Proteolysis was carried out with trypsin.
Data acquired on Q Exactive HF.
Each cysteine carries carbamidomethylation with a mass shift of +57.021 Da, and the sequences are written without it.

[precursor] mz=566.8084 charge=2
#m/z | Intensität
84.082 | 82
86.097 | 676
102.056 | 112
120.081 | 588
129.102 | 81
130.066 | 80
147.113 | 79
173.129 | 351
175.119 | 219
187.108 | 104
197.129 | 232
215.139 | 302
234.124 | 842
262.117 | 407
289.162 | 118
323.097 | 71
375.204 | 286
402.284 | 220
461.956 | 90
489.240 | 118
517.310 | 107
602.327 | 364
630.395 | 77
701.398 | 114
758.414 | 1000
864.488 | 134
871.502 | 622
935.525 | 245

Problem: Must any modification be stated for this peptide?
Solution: None.

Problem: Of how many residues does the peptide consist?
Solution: It has 10 residues.

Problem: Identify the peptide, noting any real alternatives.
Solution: NFLGVLAENR (confidence 99%)

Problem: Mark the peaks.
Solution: 175.119 [y1+ +R], 289.162 [y2+ +N], 489.240 [y4+ +AE], 602.327 [y5+ +L], 701.398 [y6+ +V], 758.414 [y7+ +G], 871.502 [y8+ +L], 262.117 [b2+ +NF], 375.204 [b3+ +L], 234.124 [a2+], 86.097 [imm(L/I)], 102.056 [imm(E)], 120.081 [imm(F)]

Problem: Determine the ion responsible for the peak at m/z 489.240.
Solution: m/z 489.240, ion y4+, the last 4 residues (AENR), charge 1+.

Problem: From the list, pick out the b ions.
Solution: b2 and b3.